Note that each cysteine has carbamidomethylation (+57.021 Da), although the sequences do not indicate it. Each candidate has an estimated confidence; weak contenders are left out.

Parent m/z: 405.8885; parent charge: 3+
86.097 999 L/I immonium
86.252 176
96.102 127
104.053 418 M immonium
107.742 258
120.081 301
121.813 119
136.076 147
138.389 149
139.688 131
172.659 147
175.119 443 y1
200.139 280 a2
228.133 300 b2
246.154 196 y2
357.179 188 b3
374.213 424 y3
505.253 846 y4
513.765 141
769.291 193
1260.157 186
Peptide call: NIEALGIMQAR 99%
Mods: none | Chemical formula: C51H90N16O16S | Calculated monoisotopic mass: 1214.6441 Da | Mass error: -0.4 ppm | Explained intensity: 66% | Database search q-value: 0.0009 | Taxon: Aspergillus brasiliensis | Residues whose order the peaks leave open: N1-I2, A4-I7

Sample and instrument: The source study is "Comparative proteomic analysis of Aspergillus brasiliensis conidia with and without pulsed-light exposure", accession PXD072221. Material from Aspergillus brasiliensis CBS 101740 was analysed. Sample details: strain: CBS 101740; material: conidia; treatment: untreated control; dose: 0 J/cm2. Enzymatic digestion was performed using trypsin. MS instrument: Q Exactive HF.